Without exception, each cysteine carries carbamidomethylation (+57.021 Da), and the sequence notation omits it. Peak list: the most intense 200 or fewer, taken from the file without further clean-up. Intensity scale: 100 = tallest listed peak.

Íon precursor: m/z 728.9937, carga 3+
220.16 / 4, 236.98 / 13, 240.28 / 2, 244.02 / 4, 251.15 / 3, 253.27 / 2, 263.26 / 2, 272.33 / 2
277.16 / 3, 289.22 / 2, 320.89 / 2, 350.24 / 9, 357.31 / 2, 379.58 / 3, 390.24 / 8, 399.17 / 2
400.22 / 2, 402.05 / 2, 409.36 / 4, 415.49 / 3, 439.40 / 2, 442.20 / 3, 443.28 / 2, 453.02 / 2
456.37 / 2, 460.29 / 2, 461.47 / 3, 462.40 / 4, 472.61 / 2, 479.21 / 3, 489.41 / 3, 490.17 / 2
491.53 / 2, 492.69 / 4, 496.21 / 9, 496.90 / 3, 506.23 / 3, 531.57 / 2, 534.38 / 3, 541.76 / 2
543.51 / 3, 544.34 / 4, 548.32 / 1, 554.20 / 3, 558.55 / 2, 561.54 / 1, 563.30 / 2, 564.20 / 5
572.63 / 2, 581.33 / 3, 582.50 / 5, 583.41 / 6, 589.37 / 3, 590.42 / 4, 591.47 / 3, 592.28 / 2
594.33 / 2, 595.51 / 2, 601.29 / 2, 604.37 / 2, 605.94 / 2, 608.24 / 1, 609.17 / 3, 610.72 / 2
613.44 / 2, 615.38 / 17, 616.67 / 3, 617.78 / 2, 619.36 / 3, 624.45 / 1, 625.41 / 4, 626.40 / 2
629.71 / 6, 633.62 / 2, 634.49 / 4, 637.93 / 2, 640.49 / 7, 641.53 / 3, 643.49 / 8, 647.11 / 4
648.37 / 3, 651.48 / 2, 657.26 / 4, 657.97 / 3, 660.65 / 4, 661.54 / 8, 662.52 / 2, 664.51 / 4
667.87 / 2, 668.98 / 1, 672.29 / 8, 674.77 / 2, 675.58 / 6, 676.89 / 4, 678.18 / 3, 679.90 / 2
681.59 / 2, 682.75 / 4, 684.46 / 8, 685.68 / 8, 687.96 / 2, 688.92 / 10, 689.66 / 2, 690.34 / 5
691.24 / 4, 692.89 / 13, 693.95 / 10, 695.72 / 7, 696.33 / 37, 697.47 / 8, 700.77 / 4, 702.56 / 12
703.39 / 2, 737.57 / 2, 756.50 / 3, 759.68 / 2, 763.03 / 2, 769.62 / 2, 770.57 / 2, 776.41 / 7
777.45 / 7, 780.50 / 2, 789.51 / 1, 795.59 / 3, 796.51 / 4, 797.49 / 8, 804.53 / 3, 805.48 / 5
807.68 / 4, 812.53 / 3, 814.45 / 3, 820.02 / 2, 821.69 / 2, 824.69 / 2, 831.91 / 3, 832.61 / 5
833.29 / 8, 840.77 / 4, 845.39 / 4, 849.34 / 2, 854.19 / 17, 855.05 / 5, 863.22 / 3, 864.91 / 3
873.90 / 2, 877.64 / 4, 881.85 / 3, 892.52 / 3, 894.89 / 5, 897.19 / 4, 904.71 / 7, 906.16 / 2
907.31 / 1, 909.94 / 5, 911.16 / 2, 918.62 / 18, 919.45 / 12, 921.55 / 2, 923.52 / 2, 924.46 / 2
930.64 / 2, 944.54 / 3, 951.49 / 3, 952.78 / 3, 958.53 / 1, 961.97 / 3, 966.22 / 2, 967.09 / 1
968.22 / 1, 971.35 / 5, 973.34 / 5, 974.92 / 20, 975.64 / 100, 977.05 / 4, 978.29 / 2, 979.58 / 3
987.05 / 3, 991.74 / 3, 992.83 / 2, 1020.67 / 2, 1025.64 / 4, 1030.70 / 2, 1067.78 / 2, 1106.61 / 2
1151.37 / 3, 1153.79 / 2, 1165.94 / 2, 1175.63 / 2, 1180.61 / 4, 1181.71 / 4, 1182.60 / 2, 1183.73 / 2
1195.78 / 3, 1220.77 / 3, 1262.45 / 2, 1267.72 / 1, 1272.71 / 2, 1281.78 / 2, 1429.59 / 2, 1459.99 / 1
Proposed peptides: {"VHIENYYCDSKDGLSCPK": 0.99}
Calculated monoisotopic mass: 2183.9616 Da
Intensity explained: 18%
Bond coverage: 7 of 17
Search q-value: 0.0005
From protein: Mucin-5AC (A0A8V1A049)
Location: 244-261
Peak annotations:
mz,ion
661.54,y6+
776.41,y7+
496.21,y9++
1429.59,y12+
854.19,y14++
918.62,y15++
974.92,y16++
236.98,b2+
350.24,b3+
479.21,b4+
756.50,b6+
643.49,y6-H2O+
696.33,y17+++ or b11-H2O++
662.52,y6+ M+1

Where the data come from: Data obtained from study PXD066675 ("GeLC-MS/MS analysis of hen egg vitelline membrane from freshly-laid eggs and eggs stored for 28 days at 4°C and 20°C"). organism=Gallus gallus. Recorded for this sample: strain: Lohmann Tradition laying hens; material: egg vitelline membrane; time: 28 days storage; treatment: storage at 4 °C. Digestion was done with trypsin. These spectra were measured on LTQ Orbitrap Velos. Fragments were measured at unit resolution, so match them within 0.5 m/z.